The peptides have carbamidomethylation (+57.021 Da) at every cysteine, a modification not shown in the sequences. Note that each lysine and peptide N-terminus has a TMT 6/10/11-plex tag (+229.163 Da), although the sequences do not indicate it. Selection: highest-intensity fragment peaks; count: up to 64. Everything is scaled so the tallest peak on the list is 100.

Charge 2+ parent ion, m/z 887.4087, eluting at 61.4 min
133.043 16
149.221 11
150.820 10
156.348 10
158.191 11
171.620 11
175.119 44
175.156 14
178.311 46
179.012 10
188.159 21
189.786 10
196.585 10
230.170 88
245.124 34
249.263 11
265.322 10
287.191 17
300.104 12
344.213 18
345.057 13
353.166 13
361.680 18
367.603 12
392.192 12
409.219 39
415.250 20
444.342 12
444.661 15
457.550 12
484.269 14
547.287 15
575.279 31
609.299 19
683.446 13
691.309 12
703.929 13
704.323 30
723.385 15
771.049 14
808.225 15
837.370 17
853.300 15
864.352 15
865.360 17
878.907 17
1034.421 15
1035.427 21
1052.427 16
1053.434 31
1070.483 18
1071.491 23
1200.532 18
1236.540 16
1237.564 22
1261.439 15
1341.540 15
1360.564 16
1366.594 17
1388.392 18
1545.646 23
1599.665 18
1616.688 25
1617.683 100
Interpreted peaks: 175.119 y(1) +R, 409.219 y(3) +FS, 609.299 y(5) +AE, 1070.483 y(9), 287.191 b(1) +G, 344.213 b(2) +G, 415.250 b(3) +A, 575.279 b(4) +C, 704.323 b(5) +E, 864.352 b(6) +C, 1052.427 b(8) +ST, 1236.540 b(10) +LA, 245.124 y(2)-NH3, 392.192 y(3)-NH3, 1341.540 y(11)-H2O, 1034.421 b(8)-H2O, 547.287 a(4), 133.043 immonium C(cam), 230.170 cleaved tag, 865.360 b(6) isotope, 1071.491 y(9) isotope
Best candidate: GGACECSTLAEFSR
Conf.: high, 99%
Modifications: only the fixed ones
Molecular formula: C69[13C]4H117N20[15N]O26S2
Calculated mass: 1772.8025 Da
Error: +0.2 ppm
Share of listed intensity explained: 40%
Bond coverage: 11 of 13
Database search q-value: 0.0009
Organism: Mus musculus

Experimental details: The sample material stems from Mus musculus. Gnotobiotic mice were colonized with a bacterial consortium, a fungal consortium, both, or kept germ-free to study how gut fungi change the host proteome. Jejunal tissue was analysed with TMT 6-plex labelling, with several samples mixed in each run. Jejunal tissue lysed by bead-beating, trypsin digested, TMT 6-plex labelled, C18 nanoLC 120 min gradient, Orbitrap Fusion Lumos with MS2 and MS3 (SPS) acquisition. Experimental condition: material: jejunal tissue. Digested with trypsin. Instrument used: Orbitrap Fusion Lumos. Fragmentation used: HCD.